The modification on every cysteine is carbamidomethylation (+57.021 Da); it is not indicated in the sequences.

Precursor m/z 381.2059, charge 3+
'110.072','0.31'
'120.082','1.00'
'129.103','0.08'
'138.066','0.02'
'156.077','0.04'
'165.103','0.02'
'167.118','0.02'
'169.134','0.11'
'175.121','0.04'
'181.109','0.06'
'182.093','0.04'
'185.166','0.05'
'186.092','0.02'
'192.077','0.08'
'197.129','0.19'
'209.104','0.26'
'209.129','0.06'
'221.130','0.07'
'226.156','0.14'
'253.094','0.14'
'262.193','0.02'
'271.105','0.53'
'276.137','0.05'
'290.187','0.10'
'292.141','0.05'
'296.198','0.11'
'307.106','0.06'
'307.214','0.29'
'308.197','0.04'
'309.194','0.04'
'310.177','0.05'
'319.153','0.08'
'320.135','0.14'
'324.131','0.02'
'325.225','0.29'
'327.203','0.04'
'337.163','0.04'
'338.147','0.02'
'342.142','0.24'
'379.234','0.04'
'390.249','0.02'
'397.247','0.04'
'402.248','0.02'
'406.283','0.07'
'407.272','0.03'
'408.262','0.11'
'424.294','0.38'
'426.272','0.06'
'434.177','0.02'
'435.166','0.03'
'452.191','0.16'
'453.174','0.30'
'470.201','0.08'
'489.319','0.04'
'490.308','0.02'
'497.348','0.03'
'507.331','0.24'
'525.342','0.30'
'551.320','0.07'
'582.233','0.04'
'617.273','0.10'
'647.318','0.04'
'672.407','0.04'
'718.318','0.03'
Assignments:
| m/z | ion |
|---|---|
| 120.08 | imm F |
| 271.11 | y2 |
| 424.29 | b4 |
| 110.07 | imm H |
| 453.17 | y4-NH3 |
| 525.34 | b5 |
| 325.23 | b3 |
| 307.21 | b3-H2O |
| 209.10 | AH internal |
| 507.33 | b5-H2O |
| 342.14 | y3 |
| 197.13 | PV internal |
| 452.19 | y4-H2O |
| 253.09 | y2-H2O |
| 226.16 | b2 |
| 296.20 | PVV internal |
| 169.13 | PV-CO internal |
| 617.27 | y5 |
| 470.20 | y4 |
| 406.28 | b4-H2O |
| 181.11 | AH-CO internal |
| 209.13 | b2-NH3 |
| 276.14 | FQ internal |
| 308.20 | b3-NH3 |
| 337.16 | QAH internal |
| 672.41 | b6 |
| 397.25 | PVVT internal |
| 407.27 | b4-NH3 |
| 718.32 | y6 |
| 497.35 | a5 |
| 324.13 | y3-H2O |
Best candidate: KPVVTFQAHD
Posterior probability: 99%
Chemical formula: C52H80N14O15; Matched intensity: 78%; Cleavages seen: 7 of 9; Precursor neutral mass: 1140.596 Da

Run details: The sample derives from Homo sapiens. Note that fragmentation was by HCD.